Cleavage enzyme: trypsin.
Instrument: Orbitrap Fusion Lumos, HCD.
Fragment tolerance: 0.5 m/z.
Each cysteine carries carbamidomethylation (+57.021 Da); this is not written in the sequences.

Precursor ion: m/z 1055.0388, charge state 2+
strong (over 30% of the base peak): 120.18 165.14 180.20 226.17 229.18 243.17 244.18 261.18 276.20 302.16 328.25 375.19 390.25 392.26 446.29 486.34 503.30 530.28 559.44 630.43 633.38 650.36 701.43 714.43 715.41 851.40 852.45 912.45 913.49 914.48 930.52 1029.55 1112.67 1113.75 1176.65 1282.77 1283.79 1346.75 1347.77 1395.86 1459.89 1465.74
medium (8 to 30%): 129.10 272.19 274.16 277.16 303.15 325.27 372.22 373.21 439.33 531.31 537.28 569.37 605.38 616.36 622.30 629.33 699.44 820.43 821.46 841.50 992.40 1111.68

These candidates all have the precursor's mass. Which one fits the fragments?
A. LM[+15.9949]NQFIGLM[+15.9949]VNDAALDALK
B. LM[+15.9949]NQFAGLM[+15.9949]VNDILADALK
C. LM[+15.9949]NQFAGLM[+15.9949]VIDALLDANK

It's A: LM[+15.9949]NQFIGLM[+15.9949]VNDAALDALK. Counting the matched b and y ions gives 14 for A, 8 for B and 6 for C.

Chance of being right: 99%
Peak identities:
Imm-F: 120.18
y1-H2O: 129.10
b2-H2O: 243.17
b2: 261.18
b3: 375.19
y4: 446.29
b4: 503.30
y5: 559.44
a5: 622.30
y6: 630.43
b5: 650.36
y7: 701.43
b7: 820.43
y9: 930.52
y10: 1029.55
y11: 1176.65
y13: 1346.75
y13 13C: 1347.77
y14: 1459.89